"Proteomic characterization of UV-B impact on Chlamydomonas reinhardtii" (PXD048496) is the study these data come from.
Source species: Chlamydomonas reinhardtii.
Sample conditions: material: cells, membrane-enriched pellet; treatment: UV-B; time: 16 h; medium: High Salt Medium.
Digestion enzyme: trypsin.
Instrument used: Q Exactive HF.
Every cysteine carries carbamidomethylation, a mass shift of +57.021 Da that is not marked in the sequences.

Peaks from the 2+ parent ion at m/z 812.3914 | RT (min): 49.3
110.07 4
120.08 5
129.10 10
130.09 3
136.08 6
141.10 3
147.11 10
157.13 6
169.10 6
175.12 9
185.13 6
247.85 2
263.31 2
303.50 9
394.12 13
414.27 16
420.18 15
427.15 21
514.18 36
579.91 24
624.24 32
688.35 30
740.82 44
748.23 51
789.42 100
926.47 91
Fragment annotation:
| m/z | ion |
|---|---|
| 147.11 | y1+ +K |
| 789.42 | y7+ |
| 926.47 | y8+ +H |
| 427.15 | b4+ |
| 514.18 | b5+ +S |
| 129.10 | y1-H2O+ |
| 130.09 | y1-NH3+ |
| 157.13 | internal LA-CO |
| 185.13 | internal LA |
| 110.07 | Imm-H |
ID: [Gln->pyro-Glu]-QEADSLAHWGLNTAK
Match confidence: probable
PTMs: cyclisation to pyroglutamate on the N-terminus | Chemical formula: C71H106N20O24 | Calculated monoisotopic mass: 1622.7689 Da | Share of listed intensity explained: 52% | Bonds covered: 5 of 14 | Organism: Chlamydomonas reinhardtii